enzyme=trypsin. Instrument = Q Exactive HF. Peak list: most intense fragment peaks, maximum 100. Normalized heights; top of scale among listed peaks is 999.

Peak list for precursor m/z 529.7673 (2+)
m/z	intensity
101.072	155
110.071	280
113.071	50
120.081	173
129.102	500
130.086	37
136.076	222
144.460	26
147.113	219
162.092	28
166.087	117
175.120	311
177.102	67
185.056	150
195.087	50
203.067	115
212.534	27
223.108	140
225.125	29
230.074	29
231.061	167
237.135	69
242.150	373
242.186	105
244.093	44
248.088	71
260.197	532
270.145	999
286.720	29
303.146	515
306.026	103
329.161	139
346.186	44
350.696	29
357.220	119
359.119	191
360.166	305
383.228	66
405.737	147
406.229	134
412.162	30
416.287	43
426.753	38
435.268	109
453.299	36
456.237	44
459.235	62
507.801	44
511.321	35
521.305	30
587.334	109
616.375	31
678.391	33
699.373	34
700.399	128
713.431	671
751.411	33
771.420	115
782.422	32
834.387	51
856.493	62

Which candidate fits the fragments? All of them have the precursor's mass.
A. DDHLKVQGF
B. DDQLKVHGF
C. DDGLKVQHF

Chosen: B (DDQLKVHGF).

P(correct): 0.99
Annotation: y1 = 166.087 | y2 = 223.108 | y3 = 360.166 | y4 = 459.235 | y5 = 587.334 | b2 = 231.061 | b3 = 359.119 | b6 = 699.373 | y7-NH3++ = 406.229 | a2 = 203.067 | imm(Q) = 101.072 | imm(H) = 110.071 | imm(F) = 120.081